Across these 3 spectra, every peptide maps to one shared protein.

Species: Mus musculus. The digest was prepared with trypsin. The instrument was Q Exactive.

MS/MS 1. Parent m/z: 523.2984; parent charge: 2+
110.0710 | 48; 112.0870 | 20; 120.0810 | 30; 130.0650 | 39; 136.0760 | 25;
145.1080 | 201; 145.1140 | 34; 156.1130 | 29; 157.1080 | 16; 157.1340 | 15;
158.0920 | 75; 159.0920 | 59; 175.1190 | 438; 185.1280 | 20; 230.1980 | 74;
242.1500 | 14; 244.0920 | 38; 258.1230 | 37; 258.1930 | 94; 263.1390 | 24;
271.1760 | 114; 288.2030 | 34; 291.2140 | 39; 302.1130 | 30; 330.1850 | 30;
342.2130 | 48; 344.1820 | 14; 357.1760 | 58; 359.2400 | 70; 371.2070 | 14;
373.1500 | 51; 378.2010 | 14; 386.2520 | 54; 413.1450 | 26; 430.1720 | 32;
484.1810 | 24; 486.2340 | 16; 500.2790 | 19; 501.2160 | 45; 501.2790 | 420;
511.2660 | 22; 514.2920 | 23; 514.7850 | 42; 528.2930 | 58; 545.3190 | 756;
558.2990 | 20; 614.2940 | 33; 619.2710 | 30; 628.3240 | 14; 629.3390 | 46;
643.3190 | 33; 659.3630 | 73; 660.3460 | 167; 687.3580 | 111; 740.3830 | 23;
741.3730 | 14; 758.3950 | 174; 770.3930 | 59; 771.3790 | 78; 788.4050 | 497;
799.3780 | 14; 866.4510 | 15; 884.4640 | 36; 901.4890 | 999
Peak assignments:
- 112.0870: imm. R-NH3
- 145.1080: intact tag
- 157.1080: y1-H2O
- 157.1340: internal AL-CO
- 158.0920: y1-NH3
- 159.0920: imm. W
- 175.1190: y1
- 185.1280: internal AL
- 230.1980: a1
- 244.0920: internal QD
- 258.1230: internal WA
- 258.1930: b1
- 271.1760: y2-NH3
- 288.2030: y2
- 302.1130: internal DW
- 342.2130: y3-NH3
- 359.2400: y3
- 371.2070: internal WAL
- 373.1500: internal DWA
- 386.2520: b2
- 430.1720: internal QDW
- 486.2340: internal DWAL
- 501.2790: b3
- 514.2920: parent-H2O^2+
- 514.7850: parent-NH3^2+
- 528.2930: y4-NH3
- 545.3190: y4
- 643.3190: y5-NH3
- 659.3630: a4
- 660.3460: y5
- 687.3580: b4
- 740.3830: b5-H2O
- 741.3730: b5-NH3
- 758.3950: b5
- 770.3930: y6-H2O
- 771.3790: y6-NH3
- 788.4050: y6
Rank 1: (+144.10)-LQDWALR, 0.99

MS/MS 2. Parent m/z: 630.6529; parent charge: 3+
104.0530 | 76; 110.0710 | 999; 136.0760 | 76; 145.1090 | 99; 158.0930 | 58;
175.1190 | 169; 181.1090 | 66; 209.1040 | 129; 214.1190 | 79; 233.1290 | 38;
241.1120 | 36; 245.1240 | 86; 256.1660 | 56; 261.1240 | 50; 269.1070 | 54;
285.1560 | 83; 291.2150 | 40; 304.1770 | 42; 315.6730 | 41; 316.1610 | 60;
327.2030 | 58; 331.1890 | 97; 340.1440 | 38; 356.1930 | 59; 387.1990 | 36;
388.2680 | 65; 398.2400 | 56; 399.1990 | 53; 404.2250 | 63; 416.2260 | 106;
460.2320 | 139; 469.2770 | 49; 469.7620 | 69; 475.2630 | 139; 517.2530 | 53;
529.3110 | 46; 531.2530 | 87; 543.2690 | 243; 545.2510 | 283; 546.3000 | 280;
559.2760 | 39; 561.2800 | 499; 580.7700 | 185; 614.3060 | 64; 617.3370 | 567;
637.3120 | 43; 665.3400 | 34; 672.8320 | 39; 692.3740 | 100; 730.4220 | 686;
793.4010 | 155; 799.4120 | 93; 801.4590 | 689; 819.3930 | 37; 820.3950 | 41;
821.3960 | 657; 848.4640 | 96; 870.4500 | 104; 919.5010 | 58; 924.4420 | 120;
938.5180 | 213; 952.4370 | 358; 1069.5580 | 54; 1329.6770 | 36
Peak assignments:
- 104.0530: imm. M
- 110.0710: imm. H
- 136.0760: imm. Y
- 145.1090: intact tag
- 158.0930: y1-NH3
- 175.1190: y1
- 181.1090: internal HA-CO
- 209.1040: internal HA
- 214.1190: internal AAA
- 233.1290: internal PY-CO
- 241.1120: internal MH-CO
- 245.1240: y2-NH3
- 256.1660: internal ALA
- 261.1240: internal PY
- 269.1070: internal MH
- 285.1560: internal AAAA
- 316.1610: y3-NH3
- 327.2030: internal ALAA
- 331.1890: b1
- 340.1440: internal MHA
- 387.1990: y4-NH3
- 404.2250: y4
- 460.2320: b2
- 469.7620: y10^2+
- 475.2630: y5
- 543.2690: b3-H2O
- 545.2510: b7^2+
- 546.3000: y6
- 561.2800: b3
- 580.7700: b8^2+
- 617.3370: y7
- 637.3120: b9^2+
- 665.3400: y13^2+
- 672.8320: b10^2+
- 730.4220: y8
- 793.4010: a5
- 801.4590: y9
- 821.3960: b5
- 924.4420: a6
- 938.5180: y10
- 952.4370: b6
- 1069.5580: y11
- 1329.6770: y13
Rank 1: (+144.10)-WETPYMHALAAAAASR, 0.99

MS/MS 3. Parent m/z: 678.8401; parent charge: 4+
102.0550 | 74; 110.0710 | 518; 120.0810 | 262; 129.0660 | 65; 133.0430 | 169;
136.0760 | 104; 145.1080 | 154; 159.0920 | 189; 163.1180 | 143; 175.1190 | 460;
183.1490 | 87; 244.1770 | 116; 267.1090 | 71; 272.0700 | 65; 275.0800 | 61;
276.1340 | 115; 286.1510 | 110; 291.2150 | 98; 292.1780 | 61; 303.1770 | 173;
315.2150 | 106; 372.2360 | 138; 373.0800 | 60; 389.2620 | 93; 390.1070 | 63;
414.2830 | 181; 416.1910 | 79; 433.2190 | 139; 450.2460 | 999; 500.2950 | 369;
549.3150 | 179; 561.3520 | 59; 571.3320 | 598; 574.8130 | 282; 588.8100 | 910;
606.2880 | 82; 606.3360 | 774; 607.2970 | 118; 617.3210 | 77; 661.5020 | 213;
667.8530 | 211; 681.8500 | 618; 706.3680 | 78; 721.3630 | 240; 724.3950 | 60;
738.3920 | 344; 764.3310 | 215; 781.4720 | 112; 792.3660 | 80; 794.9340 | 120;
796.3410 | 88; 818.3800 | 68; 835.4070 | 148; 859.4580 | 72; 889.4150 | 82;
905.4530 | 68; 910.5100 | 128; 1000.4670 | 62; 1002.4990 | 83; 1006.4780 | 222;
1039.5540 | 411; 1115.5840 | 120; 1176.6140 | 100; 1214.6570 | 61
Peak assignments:
- 102.0550: imm. E
- 110.0710: imm. H
- 120.0810: imm. F
- 133.0430: imm. C(cam)
- 145.1080: intact tag
- 159.0920: imm. W
- 175.1190: y1
- 244.1770: b1
- 267.1090: internal EH
- 275.0800: internal C(+57.02)N
- 276.1340: internal FQ
- 286.1510: y2-NH3
- 303.1770: y2
- 372.2360: b2
- 390.1070: internal C(+57.02)ND
- 433.2190: y3-NH3
- 450.2460: y3
- 500.2950: b3
- 549.3150: y4
- 571.3320: b4
- 588.8100: b9^2+
- 606.2880: internal PIEEH
- 606.3360: y5
- 681.8500: b10^2+
- 721.3630: y6
- 738.3920: b11^2+
- 781.4720: b6
- 792.3660: internal PIEEHW
- 794.9340: b12^2+
- 818.3800: y7-NH3
- 835.4070: y7
- 859.4580: b13^2+
- 910.5100: b7
- 1039.5540: b8
- 1176.6140: b9
Rank 1: (+144.10)-VQQAPIEEHWIIEC(+57.02)NDGVFQR, 0.99

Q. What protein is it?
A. Guanidinoacetate N-methyltransferase (Gamt, O35969).

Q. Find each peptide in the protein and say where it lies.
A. WETPYMHALAAAAASR (45-60), VQQAPIEEHWIIECNDGVFQR (78-98), LQDWALR (99-105).

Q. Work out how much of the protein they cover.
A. A total of 44 of 236 residues (19%).